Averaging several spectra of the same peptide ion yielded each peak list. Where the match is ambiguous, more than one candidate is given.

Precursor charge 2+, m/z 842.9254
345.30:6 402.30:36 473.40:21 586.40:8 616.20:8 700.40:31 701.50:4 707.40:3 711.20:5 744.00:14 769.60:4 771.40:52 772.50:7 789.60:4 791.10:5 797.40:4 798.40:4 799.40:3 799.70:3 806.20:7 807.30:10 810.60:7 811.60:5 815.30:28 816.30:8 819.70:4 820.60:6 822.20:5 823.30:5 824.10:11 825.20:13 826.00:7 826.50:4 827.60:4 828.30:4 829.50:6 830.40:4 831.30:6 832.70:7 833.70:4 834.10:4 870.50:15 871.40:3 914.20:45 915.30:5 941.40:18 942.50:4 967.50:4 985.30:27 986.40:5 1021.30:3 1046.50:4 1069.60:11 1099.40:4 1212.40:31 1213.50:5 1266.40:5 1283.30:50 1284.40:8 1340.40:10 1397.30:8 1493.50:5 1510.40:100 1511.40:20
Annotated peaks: 345.30 -> y3 +GIR | 402.30 -> y4 +G | 473.40 -> y5 +A | 586.40 -> y6 +I | 700.40 -> y7 +N | 771.40 -> y8 +A | 870.50 -> y9 +V | 941.40 -> y10 +A | 1069.60 -> y11 +Q | 707.40 -> y15^2+ | 616.20 -> b6 | 744.00 -> b7 +Q | 815.30 -> b8 +A | 914.20 -> b9 +V | 985.30 -> b10 +A | 1099.40 -> b11 +N | 1212.40 -> b12 +I | 1283.30 -> b13 +A | 1340.40 -> b14 +G | 1510.40 -> b16 +GI | 1266.40 -> b13-NH3 | 1493.50 -> b16-NH3 | 701.50 -> y7 iso1 | 772.50 -> y8 iso1 | 816.30 -> b8 iso1 | 871.40 -> y9 iso1 | 915.30 -> b9 iso1 | 942.50 -> y10 iso1 | 986.40 -> b10 iso1 | 1213.50 -> b12 iso1 | 1284.40 -> b13 iso1 | 1511.40 -> b16 iso1
Top hit: Q[-17.0265]C[+57.0215]SSGLQAVANIAGGIR (0.99)
PTMs: cyclisation to pyroglutamate on Q1 and carbamidomethylation on C2 | Formula: C69H117N23O24S | Monoisotopic mass: 1683.8363 Da | Intensity explained: 77% | Backbone bonds with an ion: 11 of 16

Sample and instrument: The origin of the sample is Rattus norvegicus. The data were collected using CID fragmentation. MS2 resolution: low (0.5 m/z tolerance).